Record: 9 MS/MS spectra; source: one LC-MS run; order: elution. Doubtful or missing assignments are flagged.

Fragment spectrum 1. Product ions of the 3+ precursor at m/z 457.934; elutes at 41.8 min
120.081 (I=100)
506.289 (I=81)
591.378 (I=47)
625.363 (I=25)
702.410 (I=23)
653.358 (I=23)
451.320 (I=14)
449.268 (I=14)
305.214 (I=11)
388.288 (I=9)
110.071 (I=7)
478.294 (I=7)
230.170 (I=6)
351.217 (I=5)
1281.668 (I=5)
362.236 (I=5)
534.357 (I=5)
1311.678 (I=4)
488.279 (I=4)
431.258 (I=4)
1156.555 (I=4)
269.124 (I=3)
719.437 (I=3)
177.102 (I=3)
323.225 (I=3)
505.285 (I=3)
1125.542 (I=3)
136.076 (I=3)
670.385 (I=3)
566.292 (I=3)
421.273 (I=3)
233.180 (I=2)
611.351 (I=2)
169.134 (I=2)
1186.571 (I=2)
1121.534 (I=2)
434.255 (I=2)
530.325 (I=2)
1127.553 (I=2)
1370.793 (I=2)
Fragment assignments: y(1) +K[+304.2071] = 451.32, y(2) +T[-18.0106] = 534.36, y(3) +G = 591.38, y(4) +Q = 719.44, b(1) +[+304.2071]-G = 362.24, b(2) +S = 449.27, b(3) +G = 506.29, b(4) +F = 653.36, y(4)-NH3 = 702.41, y(4)-H2O 2+ = 351.22, b(2)-H2O = 431.26, b(3)-H2O = 488.28, a(2) = 421.27, a(3) = 478.29, a(4) = 625.36, int QGT[-18.0106] = 269.12, immonium F = 120.08, cleaved tag = 305.21
Matches: {"[+304.2071]-GSGFQGT[-18.0106]K[+304.2071]": 0.90}
Source protein: A-type potassium channel modulatory protein DPP6 (Dpp6, P46101) | Taxon: Rattus norvegicus

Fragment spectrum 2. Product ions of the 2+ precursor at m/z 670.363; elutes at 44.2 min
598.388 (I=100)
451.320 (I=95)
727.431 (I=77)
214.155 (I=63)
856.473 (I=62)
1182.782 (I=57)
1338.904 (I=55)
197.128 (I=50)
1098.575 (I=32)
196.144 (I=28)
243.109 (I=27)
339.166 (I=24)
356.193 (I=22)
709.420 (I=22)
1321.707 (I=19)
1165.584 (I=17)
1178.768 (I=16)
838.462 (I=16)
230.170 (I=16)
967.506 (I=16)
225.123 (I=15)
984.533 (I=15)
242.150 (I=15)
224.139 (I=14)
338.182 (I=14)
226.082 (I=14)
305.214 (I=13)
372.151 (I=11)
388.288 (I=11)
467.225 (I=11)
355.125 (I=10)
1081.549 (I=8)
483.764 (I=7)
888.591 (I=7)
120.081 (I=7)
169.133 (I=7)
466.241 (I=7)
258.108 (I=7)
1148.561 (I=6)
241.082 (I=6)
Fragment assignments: y(1) +K[+304.2071] = 451.32, y(2) +F = 598.39, y(3) +E = 727.43, y(4) +E = 856.47, y(5) +Q = 984.53, y(6) +N = 1098.58, b(2) +QI = 242.15, b(3) +N = 356.19, y(3)-H2O = 709.42, y(4)-H2O = 838.46, y(5)-NH3 = 967.51, y(5)-H2O 2+ = 483.76, y(6)-NH3 = 1081.55, b(2)-H2O = 224.14, b(2)-NH3 = 225.12, b(3)-H2O = 338.18, b(3)-NH3 = 339.17, b(4)-H2O = 466.24, b(4)-NH3 = 467.23, a(2) = 214.16, int NQ = 243.11, int QE = 258.11, int NQE = 372.15, immonium F = 120.08, cleaved tag = 305.21
Matches: {"QINQEEFK[+304.2071]": 0.99}
Source protein: Protein kinase C epsilon type (Prkce, P09216) | Taxon: Rattus norvegicus

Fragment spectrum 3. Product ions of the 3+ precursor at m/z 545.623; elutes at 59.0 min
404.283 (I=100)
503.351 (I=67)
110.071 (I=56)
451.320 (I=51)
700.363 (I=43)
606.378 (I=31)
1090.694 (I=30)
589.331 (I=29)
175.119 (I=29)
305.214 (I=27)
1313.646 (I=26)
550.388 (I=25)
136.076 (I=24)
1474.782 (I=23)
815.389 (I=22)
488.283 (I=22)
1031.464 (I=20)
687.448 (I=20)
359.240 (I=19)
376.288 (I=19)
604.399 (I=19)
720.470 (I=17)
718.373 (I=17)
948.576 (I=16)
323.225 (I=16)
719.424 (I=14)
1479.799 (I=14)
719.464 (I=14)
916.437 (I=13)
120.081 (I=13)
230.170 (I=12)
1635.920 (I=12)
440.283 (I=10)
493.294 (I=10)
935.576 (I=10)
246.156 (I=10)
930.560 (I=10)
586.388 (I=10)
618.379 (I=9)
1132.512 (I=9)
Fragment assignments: y(1) +R = 175.12, y(2) +A = 246.16, y(3) +L = 359.24, y(4) +E = 488.28, y(5) +T = 589.33, y(6) +E = 718.37, y(7) +D[-18.0106] = 815.39, y(8) +T = 916.44, y(9) +D = 1031.46, y(10) +T = 1132.51, b(1) +[+304.2071]-V = 404.28, b(2) +V = 503.35, b(3) +T = 604.40, b(4) +D = 719.42, y(6)-H2O = 700.36, b(3)-H2O = 586.39, a(1) = 376.29, cleaved tag = 305.21
Matches: {"[+304.2071]-VVTDTD[-18.0106]ETELAR": 0.70, "[+304.2071]-VVTDTDE[-18.0106]TELAR": 0.10, "[+304.2071]-VVTDT[-18.0106]DETELAR": 0.10}
The fragments leave the site open.
Source protein: Eukaryotic translation initiation factor 2 subunit 1 (Eif2s1, P68101) | Taxon: Rattus norvegicus

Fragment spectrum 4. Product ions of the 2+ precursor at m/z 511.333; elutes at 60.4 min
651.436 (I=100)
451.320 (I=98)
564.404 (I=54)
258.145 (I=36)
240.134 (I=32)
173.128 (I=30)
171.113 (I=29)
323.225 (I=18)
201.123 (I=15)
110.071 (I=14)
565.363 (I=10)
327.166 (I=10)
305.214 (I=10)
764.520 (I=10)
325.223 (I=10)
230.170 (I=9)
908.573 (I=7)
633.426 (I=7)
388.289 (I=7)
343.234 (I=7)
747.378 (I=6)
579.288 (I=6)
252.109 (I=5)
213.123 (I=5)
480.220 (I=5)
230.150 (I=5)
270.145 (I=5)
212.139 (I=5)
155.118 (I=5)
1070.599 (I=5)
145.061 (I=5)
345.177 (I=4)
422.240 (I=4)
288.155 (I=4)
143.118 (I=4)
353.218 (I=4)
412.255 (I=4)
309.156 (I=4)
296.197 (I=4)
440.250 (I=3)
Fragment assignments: y(1) +K[+304.2071] = 451.32, y(2) +L = 564.40, y(3) +S = 651.44, y(4) +L = 764.52, y(6) +GS = 908.57, b(2) +LG = 171.11, b(3) +S = 258.15, y(3)-H2O = 633.43, b(3)-H2O = 240.13, b(4)-H2O = 353.22, b(5)-H2O = 440.25, a(2) = 143.12, a(3) = 230.15, int GS = 145.06, int SL-CO = 173.13, int SL = 201.12, int SLS-H2O = 270.15, int SLS = 288.16, int GSLS = 345.18, cleaved tag = 305.21
Matches: {"LGSLSLK[+304.2071]": 0.95}

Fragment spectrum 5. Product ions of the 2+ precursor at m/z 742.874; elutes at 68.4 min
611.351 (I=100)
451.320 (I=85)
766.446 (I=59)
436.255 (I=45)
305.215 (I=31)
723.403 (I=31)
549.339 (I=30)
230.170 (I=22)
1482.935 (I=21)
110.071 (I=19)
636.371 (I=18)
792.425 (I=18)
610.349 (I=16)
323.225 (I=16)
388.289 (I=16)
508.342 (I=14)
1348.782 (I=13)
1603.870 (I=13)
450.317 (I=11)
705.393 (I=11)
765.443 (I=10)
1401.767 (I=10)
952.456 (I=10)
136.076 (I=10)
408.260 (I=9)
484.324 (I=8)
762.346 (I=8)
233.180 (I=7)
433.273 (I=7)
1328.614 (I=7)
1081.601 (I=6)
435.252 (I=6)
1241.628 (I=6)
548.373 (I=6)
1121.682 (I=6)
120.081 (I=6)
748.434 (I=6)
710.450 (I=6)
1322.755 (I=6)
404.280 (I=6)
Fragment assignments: y(1) +K[+304.2071] = 451.32, y(2) +C[+57.0215] = 611.35, y(3) +C[+47.9847] = 762.35, b(1) +[+304.2071]-M = 436.26, b(2) +L = 549.34, b(3) +S = 636.37, b(4) +S = 723.40, b(4)-H2O = 705.39, a(1) = 408.26, cleaved tag = 305.22
Matches: {"[+304.2071]-MLSSC[+47.9847]C[+57.0215]K[+304.2071]": 0.90}
Source protein: Syntaxin-binding protein 1 (Stxbp1, P61765) | Taxon: Rattus norvegicus

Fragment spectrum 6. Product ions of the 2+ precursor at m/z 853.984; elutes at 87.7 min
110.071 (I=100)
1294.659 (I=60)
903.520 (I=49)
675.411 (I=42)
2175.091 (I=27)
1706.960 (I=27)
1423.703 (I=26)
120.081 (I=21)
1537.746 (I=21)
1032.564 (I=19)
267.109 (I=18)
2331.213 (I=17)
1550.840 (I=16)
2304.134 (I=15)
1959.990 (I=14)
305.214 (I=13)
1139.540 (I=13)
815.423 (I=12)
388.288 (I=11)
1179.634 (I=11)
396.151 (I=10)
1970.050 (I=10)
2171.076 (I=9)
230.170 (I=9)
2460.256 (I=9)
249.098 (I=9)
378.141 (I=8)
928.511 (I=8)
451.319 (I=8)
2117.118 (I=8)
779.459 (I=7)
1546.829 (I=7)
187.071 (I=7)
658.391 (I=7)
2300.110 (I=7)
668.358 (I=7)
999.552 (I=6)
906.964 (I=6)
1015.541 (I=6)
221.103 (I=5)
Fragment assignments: y(1) +K[+304.2071] = 451.32, y(4) +AQE = 779.46, b(3) +[+304.2071]-FSE = 668.36, b(4) +F = 815.42, b(5) +L = 928.51, b(6) +A = 999.55, parent = 1706.96, immonium F = 120.08, cleaved tag = 305.21
Matches: {"[+304.2071]-FSEFLAQEK[+304.2071]": 0.80}

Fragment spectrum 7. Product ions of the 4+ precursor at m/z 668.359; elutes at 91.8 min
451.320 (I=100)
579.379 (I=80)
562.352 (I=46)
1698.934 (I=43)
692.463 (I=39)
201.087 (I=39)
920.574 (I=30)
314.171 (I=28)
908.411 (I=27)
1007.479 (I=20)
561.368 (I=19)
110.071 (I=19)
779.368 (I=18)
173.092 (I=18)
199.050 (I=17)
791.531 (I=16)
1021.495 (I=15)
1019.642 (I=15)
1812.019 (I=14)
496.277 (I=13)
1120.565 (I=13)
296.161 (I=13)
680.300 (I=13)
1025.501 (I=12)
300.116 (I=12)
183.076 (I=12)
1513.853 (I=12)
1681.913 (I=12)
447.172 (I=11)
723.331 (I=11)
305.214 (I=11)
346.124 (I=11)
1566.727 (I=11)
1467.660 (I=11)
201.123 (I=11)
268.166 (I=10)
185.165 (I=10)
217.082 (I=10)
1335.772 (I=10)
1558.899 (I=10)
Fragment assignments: y(1) +K[+304.2071] = 451.32, y(2) +Q = 579.38, y(3) +L = 692.46, y(4) +V = 791.53, y(5) +E = 920.57, y(6) +V = 1019.64, y(10) = 1513.85, y(12) +GQ = 1698.93, y(13) +L = 1812.02, b(2) +EA = 201.09, b(3) +I = 314.17, y(2)-H2O = 561.37, y(2)-NH3 = 562.35, y(12)-NH3 = 1681.91, b(2)-H2O = 183.08, b(3)-H2O = 296.16, b(5)-H2O = 496.28, a(2) = 173.09, int VT = 201.12, int SE = 217.08, int SEE = 346.12, int TSEE = 447.17, immonium H = 110.07, cleaved tag = 305.21
Matches: {"EAIVTSEELGQDLEHVEVLQK[+304.2071]": 0.99}

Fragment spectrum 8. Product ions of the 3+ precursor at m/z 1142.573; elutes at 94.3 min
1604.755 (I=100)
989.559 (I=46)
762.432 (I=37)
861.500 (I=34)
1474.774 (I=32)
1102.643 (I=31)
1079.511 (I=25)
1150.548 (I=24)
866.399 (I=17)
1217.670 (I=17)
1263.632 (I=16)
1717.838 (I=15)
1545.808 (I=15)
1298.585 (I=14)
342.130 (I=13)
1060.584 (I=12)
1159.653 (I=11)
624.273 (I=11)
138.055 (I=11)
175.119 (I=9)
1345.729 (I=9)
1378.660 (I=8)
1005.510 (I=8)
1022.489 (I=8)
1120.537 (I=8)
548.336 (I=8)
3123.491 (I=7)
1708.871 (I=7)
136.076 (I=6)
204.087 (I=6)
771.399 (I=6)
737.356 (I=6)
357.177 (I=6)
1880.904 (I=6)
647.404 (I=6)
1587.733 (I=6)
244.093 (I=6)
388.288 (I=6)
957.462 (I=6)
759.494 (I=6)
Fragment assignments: y(1) +R = 175.12, y(5) = 624.27, y(6) +I = 737.36, y(7) +E = 866.40, y(9) +GV = 1022.49, y(10) +G = 1079.51, y(11) +A = 1150.55, y(12) +I = 1263.63, y(13) +D = 1378.66, y(15) +PE = 1604.76, y(16) +L = 1717.84, y(17) +Y = 1880.90, b(2) +K[+304.2071]D = 548.34, b(3) +V = 647.40, b(4) +D = 762.43, b(5) +V = 861.50, b(6) +Q = 989.56, b(7) +I = 1102.64, b(8) +D = 1217.67, b(9) +Q = 1345.73, b(10) +E = 1474.77, b(11) +A = 1545.81, b(12) +Y = 1708.87, y(15)-NH3 = 1587.73, int DQ = 244.09, int PED = 342.13, int QID = 357.18, immonium Y = 136.08
Matches: {"K[+304.2071]DVDVQIDQEAYLPEDIAGGVEIYNGDR": 0.99}
Source protein: ATPase H+ transporting V1 subunit E1 (Atp6v1e1, A0A8I6GFS9) | Taxon: Rattus norvegicus

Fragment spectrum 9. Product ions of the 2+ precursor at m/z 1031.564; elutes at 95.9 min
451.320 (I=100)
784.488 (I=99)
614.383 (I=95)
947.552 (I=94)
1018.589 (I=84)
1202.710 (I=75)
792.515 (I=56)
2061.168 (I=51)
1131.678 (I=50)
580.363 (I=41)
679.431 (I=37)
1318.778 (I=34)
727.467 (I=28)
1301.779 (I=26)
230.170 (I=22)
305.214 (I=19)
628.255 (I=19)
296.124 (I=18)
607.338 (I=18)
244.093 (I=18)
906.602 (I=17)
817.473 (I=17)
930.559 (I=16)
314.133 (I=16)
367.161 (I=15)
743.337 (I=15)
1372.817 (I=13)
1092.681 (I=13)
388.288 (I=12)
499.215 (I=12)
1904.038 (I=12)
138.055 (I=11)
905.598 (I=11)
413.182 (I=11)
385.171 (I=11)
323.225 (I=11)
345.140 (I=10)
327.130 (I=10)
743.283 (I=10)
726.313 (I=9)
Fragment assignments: y(1) +K[+304.2071] = 451.32, y(2) +Y = 614.38, y(3) +I = 727.47, y(4) +G = 784.49, y(5) +Y = 947.55, y(6) +A = 1018.59, y(7) +L = 1131.68, y(8) +A = 1202.71, y(9) +V = 1301.78, y(10) +A = 1372.82, b(7)-H2O = 743.34, int NE = 244.09, int NET-H2O = 327.13, int NET = 345.14, cleaved tag = 305.21
Matches: {"LMNETTAVALAYGIYK[+304.2071]": 0.99}

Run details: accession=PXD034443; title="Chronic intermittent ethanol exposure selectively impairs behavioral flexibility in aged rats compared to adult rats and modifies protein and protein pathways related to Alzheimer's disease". Species of origin: Rattus norvegicus. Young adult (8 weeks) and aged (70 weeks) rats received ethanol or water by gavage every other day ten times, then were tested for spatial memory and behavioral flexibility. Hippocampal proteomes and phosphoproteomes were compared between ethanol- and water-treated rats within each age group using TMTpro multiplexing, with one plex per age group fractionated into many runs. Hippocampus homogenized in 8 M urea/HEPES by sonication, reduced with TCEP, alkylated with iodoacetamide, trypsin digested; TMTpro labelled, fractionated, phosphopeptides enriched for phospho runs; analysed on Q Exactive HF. The sample: material: hippocampus; time: young adult (8 weeks old at start); tmt mix: ethanol gavage and water gavage rats; fraction: 8. Digestion enzyme: trypsin. The data come from Q Exactive HF.